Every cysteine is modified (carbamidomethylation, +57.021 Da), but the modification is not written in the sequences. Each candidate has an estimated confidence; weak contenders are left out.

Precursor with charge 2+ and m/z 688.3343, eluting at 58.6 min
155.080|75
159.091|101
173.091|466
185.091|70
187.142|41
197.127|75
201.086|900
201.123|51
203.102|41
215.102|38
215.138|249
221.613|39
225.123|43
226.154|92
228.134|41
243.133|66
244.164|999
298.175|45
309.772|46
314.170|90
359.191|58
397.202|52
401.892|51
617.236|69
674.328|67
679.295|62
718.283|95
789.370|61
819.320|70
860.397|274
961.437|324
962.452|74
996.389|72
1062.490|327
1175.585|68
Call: AELTTADDSLDPK (near certain, 99%)
PTMs: none
Elemental formula: C57H94N14O25
Calculated mass: 1374.6515 Da
Explained intensity: 82%
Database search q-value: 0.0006
Measured neutral mass: 1374.654 Da
Order not fixed by the main ion series: A1-E2, A6-D7, D8-L10, P12-K13
Peak identities: 244.164: y2 +PK, 359.191: y3 +D, 674.328: y6 +DSL, 860.397: y8 +AD, 961.437: y9 +T, 1062.490: y10 +T, 1175.585: y11 +L, 201.086: b2 +AE, 314.170: b3 +L, 226.154: y2-H2O, 397.202: b4-H2O, 173.091: a2, 185.091: int TT-H2O, 187.142: int LT-CO, 197.127: int LT-H2O, 201.123: int SL, 203.102: int TT, 215.138: int LT, 225.123: int EL-H2O, 243.133: int EL

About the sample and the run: The protease used was trypsin. MS instrument: Q Exactive.